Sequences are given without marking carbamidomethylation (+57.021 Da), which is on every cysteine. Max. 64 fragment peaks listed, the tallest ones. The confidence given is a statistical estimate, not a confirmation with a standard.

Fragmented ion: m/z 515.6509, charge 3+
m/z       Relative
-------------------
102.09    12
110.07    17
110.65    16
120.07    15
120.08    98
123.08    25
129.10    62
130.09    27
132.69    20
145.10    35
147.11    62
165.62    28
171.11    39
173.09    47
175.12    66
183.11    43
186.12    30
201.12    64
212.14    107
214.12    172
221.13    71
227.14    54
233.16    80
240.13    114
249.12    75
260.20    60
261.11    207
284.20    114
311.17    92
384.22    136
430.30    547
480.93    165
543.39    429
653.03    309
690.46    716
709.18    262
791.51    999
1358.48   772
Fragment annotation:
147.11: y1 +K
260.20: y2 +L
430.30: y4 +GL
543.39: y5 +L
690.46: y6 +F
791.51: y7 +T
214.12: b3 +GGV
384.22: b5 +LG
129.10: y1-18
130.09: y1-17
186.12: a3
145.10: internal TA-28
171.11: internal LG
173.09: internal TA
183.11: internal VT-18
201.12: internal VT
221.13: internal TF-28
249.12: internal TF
284.20: internal LGL
120.08: immonium F
First choice: GGVLGVTAVTFLGLLK (near certain, 99%)
Mods: none
Elemental formula: C73H125N17O19
Calculated monoisotopic mass: 1543.9338 Da
Intensity explained: 62%
Bonds covered: 8 of 15
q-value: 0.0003
Neutral mass: 1543.931 Da
Residues the ladder does not order: G1-V3, L4-G5, V6-V9, G13-L14

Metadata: Biological source: Polytomella sp. SAG 198.80. Experimental condition: strain: SAG 198.80; material: cells; medium: HBP medium with butyrate (1 gC/L); time: exponential growth phase. The proteins were cleaved with trypsin. Measured on Q Exactive HF.